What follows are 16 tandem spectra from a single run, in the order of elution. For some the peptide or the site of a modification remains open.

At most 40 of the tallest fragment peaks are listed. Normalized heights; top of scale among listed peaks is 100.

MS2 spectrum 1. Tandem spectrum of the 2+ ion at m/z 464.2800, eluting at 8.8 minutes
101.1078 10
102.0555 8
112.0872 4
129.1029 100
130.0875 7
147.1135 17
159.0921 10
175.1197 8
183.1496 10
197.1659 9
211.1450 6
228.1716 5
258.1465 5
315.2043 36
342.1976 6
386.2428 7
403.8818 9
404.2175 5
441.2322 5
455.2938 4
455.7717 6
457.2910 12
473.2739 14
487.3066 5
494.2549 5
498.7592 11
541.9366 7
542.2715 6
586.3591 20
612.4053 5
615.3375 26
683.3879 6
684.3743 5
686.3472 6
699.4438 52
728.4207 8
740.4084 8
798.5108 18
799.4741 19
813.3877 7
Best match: KALPLEEK
ID confidence: 0.75
Other candidates: something unlisted (confidence 0.25)
Ions assigned: 147.1135 y1+ +K; 615.3375 y5+; 728.4207 y6+ +L; 129.1029 y1-H2O+; 130.0875 y1-NH3+; 258.1465 y2-H2O+; 101.1078 a1+; 455.7717 precursor-NH3++; 102.0555 immonium E

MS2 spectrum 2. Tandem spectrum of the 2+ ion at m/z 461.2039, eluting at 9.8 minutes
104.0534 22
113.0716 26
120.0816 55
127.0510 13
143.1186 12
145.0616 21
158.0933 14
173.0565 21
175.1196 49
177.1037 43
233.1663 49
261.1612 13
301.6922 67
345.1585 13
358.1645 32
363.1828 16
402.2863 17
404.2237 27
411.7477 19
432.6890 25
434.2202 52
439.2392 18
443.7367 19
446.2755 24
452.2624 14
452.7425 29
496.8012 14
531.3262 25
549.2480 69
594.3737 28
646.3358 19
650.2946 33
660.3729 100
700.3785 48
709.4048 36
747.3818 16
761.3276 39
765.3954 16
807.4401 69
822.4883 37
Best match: GMT(-18.01)TDAMGR
ID confidence: 0.85
Other candidates: something unlisted (confidence 0.15)
Theoretical neutral mass: 920.3844 Da | Error: +9.6 ppm | Explained intensity: 25% | Bonds covered: 6 of 8 | Source protein: Serine hydroxymethyltransferase (glyA, A0A8S0W6D0)
Ions assigned: 175.1196 y1+ +R; 363.1828 y3+ +MG; 434.2202 y4+ +A; 549.2480 y5+ +D; 650.2946 y6+ +T; 432.6890 y8++ +MT(-18.01); 158.0933 y1-NH3+; 358.1645 y7-H2O++; 104.0534 immonium M

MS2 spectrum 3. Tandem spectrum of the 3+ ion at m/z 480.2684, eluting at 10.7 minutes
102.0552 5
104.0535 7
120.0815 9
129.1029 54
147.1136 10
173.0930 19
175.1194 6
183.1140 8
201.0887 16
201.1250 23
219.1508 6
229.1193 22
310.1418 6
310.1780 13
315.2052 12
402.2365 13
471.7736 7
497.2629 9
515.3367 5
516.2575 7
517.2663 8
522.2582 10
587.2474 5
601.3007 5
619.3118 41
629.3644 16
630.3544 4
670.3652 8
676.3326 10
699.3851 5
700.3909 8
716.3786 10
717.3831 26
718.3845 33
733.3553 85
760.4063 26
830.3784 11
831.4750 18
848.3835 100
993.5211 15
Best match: none found

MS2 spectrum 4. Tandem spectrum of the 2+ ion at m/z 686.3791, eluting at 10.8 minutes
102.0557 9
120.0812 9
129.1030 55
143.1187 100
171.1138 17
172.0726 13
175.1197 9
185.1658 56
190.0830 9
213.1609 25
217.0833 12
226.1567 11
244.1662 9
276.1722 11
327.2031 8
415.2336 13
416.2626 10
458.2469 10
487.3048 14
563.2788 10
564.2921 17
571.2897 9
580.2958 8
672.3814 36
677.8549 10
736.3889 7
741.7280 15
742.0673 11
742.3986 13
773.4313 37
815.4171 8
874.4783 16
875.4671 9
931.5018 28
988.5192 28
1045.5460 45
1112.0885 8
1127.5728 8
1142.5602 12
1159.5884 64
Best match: LVNGGGTTGQAGALR
ID confidence: 0.99
Theoretical neutral mass: 1370.7266 Da | Error: +12.4 ppm | Explained intensity: 54% | Bonds covered: 10 of 14 | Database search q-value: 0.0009 | Source protein: Small ribosomal subunit protein uS9 (rpsI, A0A8S0W201) | Peptide ends: one end was not made by the enzyme
Ions assigned: 175.1197 y1+ +R; 416.2626 y4+ +GAL; 487.3048 y5+ +A; 672.3814 y7+ +GQ; 773.4313 y8+ +T; 874.4783 y9+ +T; 931.5018 y10+ +G; 988.5192 y11+ +G; 1045.5460 y12+ +G; 1159.5884 y13+ +N; 580.2958 y13++; 213.1609 b2+ +LV; 327.2031 b3+ +N; 1142.5602 y13-NH3+; 571.2897 y13-H2O++; 185.1658 a2+; 677.8549 precursor-NH3++; 172.0726 internal NG

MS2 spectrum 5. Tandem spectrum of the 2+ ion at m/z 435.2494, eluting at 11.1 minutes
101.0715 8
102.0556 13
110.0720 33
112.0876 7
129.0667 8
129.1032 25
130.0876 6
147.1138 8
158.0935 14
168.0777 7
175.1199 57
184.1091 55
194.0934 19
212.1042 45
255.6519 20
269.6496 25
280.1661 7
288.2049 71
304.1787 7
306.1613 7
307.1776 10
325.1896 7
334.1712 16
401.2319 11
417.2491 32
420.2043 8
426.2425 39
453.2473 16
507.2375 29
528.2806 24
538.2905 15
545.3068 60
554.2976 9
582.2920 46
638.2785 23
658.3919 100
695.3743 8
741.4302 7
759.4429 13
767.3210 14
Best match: QT(-18.01)LQEIR
ID confidence: 0.85
Other candidates: something unlisted (confidence 0.15)
Theoretical neutral mass: 868.4767 Da | Error: +8.7 ppm | Explained intensity: 70% | Bonds covered: 6 of 6 | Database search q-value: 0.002 | Source protein: Coat F domain (DEACI_2870, A0A8S0XYI2)
Ions assigned: 175.1199 y1+ +R; 288.2049 y2+ +I; 417.2491 y3+ +E; 545.3068 y4+ +Q; 658.3919 y5+ +L; 741.4302 y6+ +T(-18.01); 212.1042 b2+ +QT(-18.01); 325.1896 b3+ +L; 453.2473 b4+ +Q; 582.2920 b5+ +E; 695.3743 b6+ +I; 158.0935 y1-NH3+; 528.2806 y4-NH3+; 194.0934 b2-H2O+; 307.1776 b3-H2O+; 101.0715 a1+; 184.1091 a2+; 554.2976 a5+; 426.2425 precursor-H2O++; 102.0556 immonium E; 112.0876 immonium R-NH3

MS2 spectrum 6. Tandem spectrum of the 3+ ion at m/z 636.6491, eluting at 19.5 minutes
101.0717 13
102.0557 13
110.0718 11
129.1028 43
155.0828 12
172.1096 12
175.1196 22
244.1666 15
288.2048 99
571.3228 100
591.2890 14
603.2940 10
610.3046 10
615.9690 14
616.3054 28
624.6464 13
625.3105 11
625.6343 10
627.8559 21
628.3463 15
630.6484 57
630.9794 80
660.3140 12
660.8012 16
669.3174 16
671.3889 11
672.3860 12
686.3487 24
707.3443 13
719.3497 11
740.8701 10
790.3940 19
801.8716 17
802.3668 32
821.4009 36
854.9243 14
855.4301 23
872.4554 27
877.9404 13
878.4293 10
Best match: QAEVEKETVSVDPADLR, carrying a sodium ion in place of a proton (+21.982 Da) at an undetermined site
ID confidence: 0.90
Source protein: Electron transfer flavoprotein subunit alpha (DEACI_0460, A0A8S0WVS4)
Ions assigned: 175.1196 y1+ +R; 288.2048 y2+ +L; 571.3228 y5+ +PAD; 686.3487 y6+ +D; 872.4554 y8+ +SV; 740.8701 y13++; 854.9243 y15++ +EV; 669.3174 b12++; 855.4301 y8-NH3+; 603.2940 b11-NH3++; 660.3140 b12-H2O++; 660.8012 b12-NH3++; 801.8716 b15-H2O++; 802.3668 b15-NH3++; 101.0717 a1+; 172.1096 a2+; 630.6484 precursor-H2O+++; 630.9794 precursor-NH3+++; 102.0557 immonium E

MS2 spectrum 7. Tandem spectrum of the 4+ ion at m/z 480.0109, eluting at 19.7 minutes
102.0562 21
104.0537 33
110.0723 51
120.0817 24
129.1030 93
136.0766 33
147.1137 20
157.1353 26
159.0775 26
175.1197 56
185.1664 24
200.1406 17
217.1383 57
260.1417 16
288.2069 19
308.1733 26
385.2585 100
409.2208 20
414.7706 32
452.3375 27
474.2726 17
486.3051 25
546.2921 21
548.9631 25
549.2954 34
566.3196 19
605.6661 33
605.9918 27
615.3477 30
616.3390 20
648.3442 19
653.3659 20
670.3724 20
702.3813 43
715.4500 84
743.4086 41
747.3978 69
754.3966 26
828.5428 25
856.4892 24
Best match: TGIHVNYM(+15.99)KLQETPLR selected as M+1
ID confidence: 0.99
Theoretical neutral mass: 1914.9986 Da | Explained intensity: 48% | Bonds covered: 12 of 15 | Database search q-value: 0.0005 | Source protein: Family 1 extracellular solute-binding protein (DEACI_1562, A0A8S0W7L6)
Ions assigned: 175.1197 y1+ +R; 288.2069 y2+ +L; 385.2585 y3+ +P; 486.3051 y4+ +T; 615.3477 y5+ +E; 308.1733 y5++; 743.4086 y6+ +Q; 856.4892 y7+ +L; 566.3196 y9++ +M(+15.99)K; 754.3966 y12++ +VNY; 548.9631 y13+++ +H; 605.6661 y15+++ +GI; 159.0775 b2+ +TG; 409.2208 b4+ +IH; 102.0562 immonium E; 104.0537 immonium M; 110.0723 immonium H; 136.0766 immonium Y; 549.2954 y13+++ isotope

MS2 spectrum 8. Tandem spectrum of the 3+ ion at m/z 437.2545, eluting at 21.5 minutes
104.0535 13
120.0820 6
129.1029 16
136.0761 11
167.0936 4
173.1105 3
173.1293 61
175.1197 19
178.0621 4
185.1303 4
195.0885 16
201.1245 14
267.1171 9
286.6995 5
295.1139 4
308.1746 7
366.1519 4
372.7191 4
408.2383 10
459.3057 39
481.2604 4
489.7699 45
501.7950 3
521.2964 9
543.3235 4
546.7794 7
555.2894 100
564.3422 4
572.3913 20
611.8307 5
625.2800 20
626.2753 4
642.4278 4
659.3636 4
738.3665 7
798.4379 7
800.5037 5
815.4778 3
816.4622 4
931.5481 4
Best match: GHLAMDILGVKR
ID confidence: 0.99
Theoretical neutral mass: 1308.7336 Da | Error: +6.1 ppm | Explained intensity: 31% | Bonds covered: 8 of 11 | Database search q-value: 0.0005 | Source protein: FmdE, Molybdenum formylmethanofuran dehydrogenase operon protein (DEACI_1467, A0A8S0XBR2) | Peptide ends: one end was not made by the enzyme
Ions assigned: 175.1197 y1+ +R; 459.3057 y4+ +GVK; 572.3913 y5+ +L; 286.6995 y5++; 800.5037 y7+ +DI; 931.5481 y8+ +M; 501.7950 y9++ +A; 195.0885 b2+ +GH; 308.1746 b3+ +L; 625.2800 b6+ +AMD; 738.3665 b7+ +I; 167.0936 a2+; 104.0535 immonium M

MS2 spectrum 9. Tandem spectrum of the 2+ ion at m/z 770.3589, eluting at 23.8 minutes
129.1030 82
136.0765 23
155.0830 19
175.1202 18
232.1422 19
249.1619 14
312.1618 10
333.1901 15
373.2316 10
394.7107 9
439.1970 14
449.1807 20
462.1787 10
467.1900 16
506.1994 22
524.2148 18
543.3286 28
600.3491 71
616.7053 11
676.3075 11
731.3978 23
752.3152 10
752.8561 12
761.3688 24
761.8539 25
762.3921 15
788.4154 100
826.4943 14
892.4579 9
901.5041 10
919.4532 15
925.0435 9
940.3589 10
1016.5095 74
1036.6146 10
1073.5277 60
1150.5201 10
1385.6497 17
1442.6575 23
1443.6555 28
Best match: PGGDGT(-18.01)GPMGMGPLTGR
ID confidence: 0.45
Other candidates: PGGD(-18.01)GTGPMGMGPLTGR (confidence 0.40)
The site of the modification is ambiguous.
Ions assigned (best match): 175.1202 y1+ +R; 232.1422 y2+ +G; 333.1901 y3+ +T; 543.3286 y5+ +PL; 600.3491 y6+ +G; 731.3978 y7+ +M; 788.4154 y8+ +G; 394.7107 y8++; 919.4532 y9+ +M; 1016.5095 y10+ +P; 1073.5277 y11+ +G; 1385.6497 y15+; 1442.6575 y16+ +G; 155.0830 b2+ +PG; 467.1900 b6+; 524.2148 b7+ +G; 752.3152 b9+ +PM; 940.3589 b11+ +GM; 449.1807 b6-H2O+; 506.1994 b7-H2O+; 439.1970 a6+; 761.8539 precursor-NH3++; 1443.6555 y16+ isotope

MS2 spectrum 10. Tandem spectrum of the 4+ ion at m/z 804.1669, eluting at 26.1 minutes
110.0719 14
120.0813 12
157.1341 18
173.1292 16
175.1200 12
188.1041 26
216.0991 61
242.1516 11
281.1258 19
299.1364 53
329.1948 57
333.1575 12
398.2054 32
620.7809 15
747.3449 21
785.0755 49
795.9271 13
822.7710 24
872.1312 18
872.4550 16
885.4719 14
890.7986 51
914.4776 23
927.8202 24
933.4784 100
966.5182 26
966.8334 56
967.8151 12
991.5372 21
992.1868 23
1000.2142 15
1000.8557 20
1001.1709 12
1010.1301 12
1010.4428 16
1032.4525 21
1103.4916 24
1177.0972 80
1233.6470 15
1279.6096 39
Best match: NTTVGAGFLPAHLRPIAGSLHANGNPW(+15.99)SGER
ID confidence: 0.35
Other candidates: something unlisted (confidence 0.65)
Ions assigned: 175.1200 y1+ +R; 747.3449 y6+; 1032.4525 y9+ +NGN; 1103.4916 y10+ +A; 620.7809 y11++ +H; 1177.0972 y22++; 785.0755 y22+++; 1233.6470 y23++ +L; 822.7710 y23+++; 890.7986 y25+++ +GF; 914.4776 y26+++ +A; 933.4784 y27+++ +G; 966.5182 y28+++ +V; 216.0991 b2+ +NT; 299.1364 b3-H2O+; 398.2054 b4-H2O+; 188.1041 a2+; 242.1516 internal IAG; 333.1575 internal GAGF; 110.0719 immonium H; 120.0813 immonium F

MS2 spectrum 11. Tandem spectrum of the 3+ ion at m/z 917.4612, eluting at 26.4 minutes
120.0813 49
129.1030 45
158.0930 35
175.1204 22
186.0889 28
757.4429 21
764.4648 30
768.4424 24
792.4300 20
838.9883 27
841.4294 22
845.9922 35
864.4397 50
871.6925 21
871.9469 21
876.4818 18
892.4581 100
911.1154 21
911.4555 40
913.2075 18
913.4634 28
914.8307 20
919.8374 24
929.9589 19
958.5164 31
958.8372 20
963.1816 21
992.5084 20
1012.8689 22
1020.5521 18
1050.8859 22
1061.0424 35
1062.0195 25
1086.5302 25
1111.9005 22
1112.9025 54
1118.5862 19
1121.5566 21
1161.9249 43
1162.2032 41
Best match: IGVTHAGVTVGEDGGSHQAIEDISLMR selected as M+1
ID confidence: 0.30
Other candidates: VFEEGLVLETM(+15.99)FYADEIRRMER selected as M+1 (confidence 0.15); something unlisted (confidence 0.55)
The fragments do not clearly separate these candidates.
Ions assigned (best match): 175.1204 y1+ +R; 1121.5566 y22++; 158.0930 y1-NH3+; 958.5164 y8-H2O+; 911.1154 precursor-H2O+++; 911.4555 precursor-NH3+++

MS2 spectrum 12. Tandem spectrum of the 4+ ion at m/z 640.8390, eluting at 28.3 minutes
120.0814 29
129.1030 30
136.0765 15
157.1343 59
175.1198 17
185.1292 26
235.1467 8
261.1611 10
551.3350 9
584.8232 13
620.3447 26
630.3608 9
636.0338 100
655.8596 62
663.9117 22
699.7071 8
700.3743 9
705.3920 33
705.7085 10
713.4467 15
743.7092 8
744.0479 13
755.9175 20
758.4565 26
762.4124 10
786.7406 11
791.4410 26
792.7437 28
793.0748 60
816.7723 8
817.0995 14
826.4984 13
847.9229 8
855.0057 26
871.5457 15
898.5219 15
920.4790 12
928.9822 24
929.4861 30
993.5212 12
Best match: ALFDEKGW(+31.99)ATVAAFQTRNPLHR
ID confidence: 0.40
Other candidates: something unlisted (confidence 0.60)
Ions assigned: 175.1198 y1+ +R; 584.8232 y9++; 620.3447 y10++ +A; 655.8596 y11++ +A; 705.3920 y12++ +V; 755.9175 y13++ +T; 791.4410 y14++ +A; 928.9822 y16++ +GW(+31.99); 743.7092 y19+++ +DEK; 792.7437 y20+++ +F; 185.1292 b2+ +AL; 920.4790 y16-NH3++; 157.1343 a2+; 261.1611 internal LF; 120.0814 immonium F; 744.0479 y19+++ isotope; 793.0748 y20+++ isotope; 929.4861 y16++ isotope

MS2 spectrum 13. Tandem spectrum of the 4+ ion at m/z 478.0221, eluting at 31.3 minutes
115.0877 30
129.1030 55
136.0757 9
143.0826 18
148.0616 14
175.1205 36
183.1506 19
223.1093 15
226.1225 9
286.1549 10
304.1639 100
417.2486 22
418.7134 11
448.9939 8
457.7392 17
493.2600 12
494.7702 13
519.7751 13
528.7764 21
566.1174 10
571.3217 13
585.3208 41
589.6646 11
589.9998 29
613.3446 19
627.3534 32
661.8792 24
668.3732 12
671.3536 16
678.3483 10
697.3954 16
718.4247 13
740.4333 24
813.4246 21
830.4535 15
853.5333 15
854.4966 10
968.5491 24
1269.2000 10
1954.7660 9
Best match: AAIRNESAKDLLN(-17.03)LLER
ID confidence: 0.70
Other candidates: something unlisted (confidence 0.30)
Ions assigned: 175.1205 y1+ +R; 304.1639 y2+ +E; 417.2486 y3+ +L; 627.3534 y5+ +N(-17.03)L; 740.4333 y6+ +L; 968.5491 y8+ +DL; 589.6646 y15+++; 613.3446 y16+++ +A; 143.0826 b2+ +AA; 813.4246 b8+; 528.7764 b10++ +KD; 585.3208 b11++ +L; 286.1549 y2-H2O+; 519.7751 b10-H2O++; 115.0877 a2+

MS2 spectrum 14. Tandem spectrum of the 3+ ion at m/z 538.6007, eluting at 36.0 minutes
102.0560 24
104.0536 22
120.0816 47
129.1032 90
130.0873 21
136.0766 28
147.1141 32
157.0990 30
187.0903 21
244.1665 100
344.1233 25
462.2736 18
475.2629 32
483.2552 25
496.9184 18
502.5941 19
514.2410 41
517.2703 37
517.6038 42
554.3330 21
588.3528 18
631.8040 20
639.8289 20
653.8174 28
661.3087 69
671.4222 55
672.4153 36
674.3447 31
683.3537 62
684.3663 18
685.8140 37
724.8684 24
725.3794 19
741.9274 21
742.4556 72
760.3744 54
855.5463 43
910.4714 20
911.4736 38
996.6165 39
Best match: TM(+15.99)TLADLGLSALEPK and a calcium ion in place of two protons (+37.947 Da), position not fixed by the fragments
ID confidence: 0.40
Other candidates: something unlisted (confidence 0.60)
Ions assigned: 147.1141 y1+ +K; 244.1665 y2+ +P; 483.2552 y9++; 683.3537 y13++; 129.1032 y1-H2O+; 130.0873 y1-NH3+; 674.3447 y13-H2O++; 104.0536 immonium M

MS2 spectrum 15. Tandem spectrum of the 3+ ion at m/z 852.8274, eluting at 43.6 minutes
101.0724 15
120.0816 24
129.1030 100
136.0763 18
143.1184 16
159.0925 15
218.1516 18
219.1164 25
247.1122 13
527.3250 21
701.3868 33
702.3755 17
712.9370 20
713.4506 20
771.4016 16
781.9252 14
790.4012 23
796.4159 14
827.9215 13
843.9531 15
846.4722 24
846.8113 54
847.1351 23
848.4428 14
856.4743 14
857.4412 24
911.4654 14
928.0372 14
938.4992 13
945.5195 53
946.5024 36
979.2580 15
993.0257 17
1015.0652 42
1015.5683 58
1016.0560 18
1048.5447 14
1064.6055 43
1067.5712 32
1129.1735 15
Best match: EGLKVGLFRPITIWPFPSGEIAK selected as M+1
ID confidence: 0.90
Theoretical neutral mass: 2554.4312 Da | Explained intensity: 55% | Bonds covered: 8 of 22 | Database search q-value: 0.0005 | Source protein: 2-oxoglutarate synthase subunit KorA (DEACI_2105, A0A8S0W394)
Ions assigned: 218.1516 y2+ +AK; 701.3868 y7+; 848.4428 y8+ +F; 945.5195 y9+ +P; 856.4743 y15++; 1015.0652 y18++ +GLF; 1064.6055 y19++ +V; 527.3250 b5+; 712.9370 b13++; 928.0372 b16++ +WPF; 129.1030 y1-H2O+; 846.4722 precursor-H2O+++; 846.8113 precursor-NH3+++; 120.0816 immonium F; 159.0925 immonium W; 1015.5683 y18++ isotope

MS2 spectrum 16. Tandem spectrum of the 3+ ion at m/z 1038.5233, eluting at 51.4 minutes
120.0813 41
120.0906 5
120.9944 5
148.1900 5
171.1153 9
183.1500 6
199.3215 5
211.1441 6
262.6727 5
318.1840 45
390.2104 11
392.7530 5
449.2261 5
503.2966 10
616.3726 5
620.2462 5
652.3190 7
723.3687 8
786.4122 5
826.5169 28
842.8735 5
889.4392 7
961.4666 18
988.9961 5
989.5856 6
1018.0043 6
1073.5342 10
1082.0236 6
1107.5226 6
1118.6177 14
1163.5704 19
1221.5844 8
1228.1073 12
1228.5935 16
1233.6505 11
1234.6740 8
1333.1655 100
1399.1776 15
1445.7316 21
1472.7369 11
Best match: GLFMPIEYQLPDELPDDEYPLLLGTGR with a sodium ion in place of a proton (+21.982 Da) (unlocalised)
ID confidence: 0.90
Source protein: Formate dehydrogenase (DEACI_0613, A0A8S0WMR2)
Ions assigned: 390.2104 y4+; 503.2966 y5+ +L; 616.3726 y6+ +L; 826.5169 y8+ +PL; 989.5856 y9+ +Y; 1118.6177 y10+ +E; 1233.6505 y11+ +D; 1445.7316 y13+ +PD; 723.3687 y13++; 961.4666 y17++; 1018.0043 y18++ +L; 1082.0236 y19++ +Q; 1163.5704 y20++ +Y; 1228.1073 y21++ +E; 1333.1655 y23++ +PI; 171.1153 b2+ +GL; 318.1840 b3+ +F; 449.2261 b4+ +M; 1073.5342 y19-NH3++; 183.1500 internal PI-CO; 211.1441 internal PI; 120.0813 immonium F

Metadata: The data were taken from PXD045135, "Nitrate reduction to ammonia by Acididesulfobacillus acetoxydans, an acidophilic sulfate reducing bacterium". The biological source of the sample is Acididesulfobacillus acetoxydans. Conditions of this sample: strain: DSM 29876; material: cells; medium: anoxic basal medium with glycerol and yeast extract; time: mid-exponential phase; treatment: sulfate as electron acceptor (20 mM sulfate). Digestion enzyme: trypsin. Instrument: Orbitrap Exploris 480; fragmentation: HCD.